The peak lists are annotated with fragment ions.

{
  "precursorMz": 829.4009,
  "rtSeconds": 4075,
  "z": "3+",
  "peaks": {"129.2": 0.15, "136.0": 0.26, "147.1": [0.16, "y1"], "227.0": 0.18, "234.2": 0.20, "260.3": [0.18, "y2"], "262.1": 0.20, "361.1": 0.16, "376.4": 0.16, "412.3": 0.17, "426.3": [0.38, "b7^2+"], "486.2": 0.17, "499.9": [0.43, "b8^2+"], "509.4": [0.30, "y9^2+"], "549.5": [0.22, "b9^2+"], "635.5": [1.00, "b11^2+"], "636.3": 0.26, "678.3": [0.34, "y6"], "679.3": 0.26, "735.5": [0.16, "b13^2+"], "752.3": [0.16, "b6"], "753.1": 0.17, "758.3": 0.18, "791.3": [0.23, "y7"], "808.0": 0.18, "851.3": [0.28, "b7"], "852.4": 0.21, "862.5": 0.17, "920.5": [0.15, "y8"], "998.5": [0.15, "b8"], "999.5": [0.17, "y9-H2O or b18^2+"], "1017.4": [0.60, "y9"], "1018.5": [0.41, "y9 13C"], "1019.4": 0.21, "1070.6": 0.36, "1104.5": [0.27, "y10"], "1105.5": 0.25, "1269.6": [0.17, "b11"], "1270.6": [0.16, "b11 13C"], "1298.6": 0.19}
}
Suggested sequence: SQDHFHVFVGDLSPEISTDDIK
Assignment confidence: secure
Calculated monoisotopic mass: 2485.1761 Da | Precursor mass error: +1.9 ppm | Matched intensity: 59% | Bond coverage: 12 of 21 | Order taken from the database: S1-H6, G10-D11, S17-D20

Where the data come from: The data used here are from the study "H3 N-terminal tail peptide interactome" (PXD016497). Sample: Xenopus laevis. Recorded for this sample: material: egg extract; extract: biotinylated H3.3 N-terminal tail peptide pull-down, streptavidin beads. The protease here was trypsin. Instrument = Orbitrap Fusion; fragmentation = HCD. Fragment masses are of low resolution, good to about 0.5 m/z.